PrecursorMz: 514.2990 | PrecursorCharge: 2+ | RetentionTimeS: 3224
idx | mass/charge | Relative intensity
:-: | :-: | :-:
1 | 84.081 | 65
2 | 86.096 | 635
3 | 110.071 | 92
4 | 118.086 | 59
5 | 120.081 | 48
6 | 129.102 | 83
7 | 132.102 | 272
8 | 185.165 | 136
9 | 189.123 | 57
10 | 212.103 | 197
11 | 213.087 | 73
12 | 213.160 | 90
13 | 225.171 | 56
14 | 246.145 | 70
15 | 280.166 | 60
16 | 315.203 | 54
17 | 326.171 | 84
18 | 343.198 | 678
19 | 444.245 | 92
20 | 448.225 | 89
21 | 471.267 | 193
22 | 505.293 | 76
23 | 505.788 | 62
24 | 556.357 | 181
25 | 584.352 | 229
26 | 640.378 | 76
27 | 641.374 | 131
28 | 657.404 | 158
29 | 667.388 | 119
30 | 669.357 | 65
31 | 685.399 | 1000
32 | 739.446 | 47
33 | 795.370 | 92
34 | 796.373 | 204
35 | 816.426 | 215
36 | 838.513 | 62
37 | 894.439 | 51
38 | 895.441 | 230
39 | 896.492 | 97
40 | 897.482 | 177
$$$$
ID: RLSNITPNI
Chance of being right: 99%
Mods: none
Elemental formula: C44H78N14O14
Theoretical neutral mass: 1026.5822 Da
Precursor mass error: +1.2 ppm
Cleavages seen: 5 of 8
Protein match: Zinc finger BED domain-containing protein 5 (ZBED5, Q49AG3)
Taxon: Homo sapiens
Neutral mass: 1026.583 Da
Assignments: 86.096 [imm(L/I)], 132.102 [y1], 212.103 [int(PN)], 246.145 [y2], 326.171 [y3-NH3], 343.198 [y3], 444.245 [y4], 471.267 [b4], 505.293 [p-H2O++], 505.788 [p-NH3++], 556.357 [a5], 584.352 [b5], 657.404 [a6], 667.388 [b6-H2O], 685.399 [b6], 896.492 [b8]

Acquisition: Sample from Homo sapiens. Which protease was used? None; the peptides were measured undigested. For these measurements the instrument was Orbitrap Fusion and fragmentation was done by HCD.